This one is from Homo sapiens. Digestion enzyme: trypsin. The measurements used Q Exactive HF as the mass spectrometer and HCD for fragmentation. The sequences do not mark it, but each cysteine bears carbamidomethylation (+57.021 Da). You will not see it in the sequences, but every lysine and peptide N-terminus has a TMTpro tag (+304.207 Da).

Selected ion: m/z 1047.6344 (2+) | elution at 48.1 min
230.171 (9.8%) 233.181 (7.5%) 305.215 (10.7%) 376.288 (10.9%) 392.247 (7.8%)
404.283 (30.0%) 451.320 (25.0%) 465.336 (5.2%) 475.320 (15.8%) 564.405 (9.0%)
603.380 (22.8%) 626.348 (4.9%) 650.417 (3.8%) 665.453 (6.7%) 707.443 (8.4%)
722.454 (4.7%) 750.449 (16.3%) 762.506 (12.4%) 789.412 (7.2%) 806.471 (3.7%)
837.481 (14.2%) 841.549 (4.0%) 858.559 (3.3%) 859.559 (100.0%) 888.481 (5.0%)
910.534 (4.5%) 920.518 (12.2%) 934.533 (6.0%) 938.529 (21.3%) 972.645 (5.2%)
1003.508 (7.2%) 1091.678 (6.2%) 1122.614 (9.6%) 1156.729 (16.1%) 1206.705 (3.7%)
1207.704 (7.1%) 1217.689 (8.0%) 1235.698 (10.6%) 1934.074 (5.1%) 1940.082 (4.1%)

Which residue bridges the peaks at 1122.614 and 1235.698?
The gap amounts to 113.084; the matching residue is leucine or isoleucine (L/I) at residue mass 113.084.

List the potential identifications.
#1 VAQFSTPSLPPTLK: 0.90

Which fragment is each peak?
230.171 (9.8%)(?) 233.181 (7.5%)(?) 305.215 (10.7%)(intact tag) 376.288 (10.9%)(a1) 392.247 (7.8%)(?)
404.283 (30.0%)(b1) 451.320 (25.0%)(y1) 465.336 (5.2%)(?) 475.320 (15.8%)(b2) 564.405 (9.0%)(y2)
603.380 (22.8%)(b3) 626.348 (4.9%)(?) 650.417 (3.8%)(?) 665.453 (6.7%)(y3) 707.443 (8.4%)(?)
722.454 (4.7%)(a4) 750.449 (16.3%)(b4) 762.506 (12.4%)(y4) 789.412 (7.2%)(?) 806.471 (3.7%)(?)
837.481 (14.2%)(b5) 841.549 (4.0%)(y5-18) 858.559 (3.3%)(?) 859.559 (100.0%)(y5) 888.481 (5.0%)(?)
910.534 (4.5%)(a6) 920.518 (12.2%)(b6-18) 934.533 (6.0%)(?) 938.529 (21.3%)(b6) 972.645 (5.2%)(y6)
1003.508 (7.2%)(?) 1091.678 (6.2%)(?) 1122.614 (9.6%)(b8) 1156.729 (16.1%)(y8) 1206.705 (3.7%)(?)
1207.704 (7.1%)(a9) 1217.689 (8.0%)(b9-18) 1235.698 (10.6%)(b9) 1934.074 (5.1%)(?) 1940.082 (4.1%)(?)

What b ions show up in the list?
b1, b2, b3, b4, b5, b6, b8 and b9.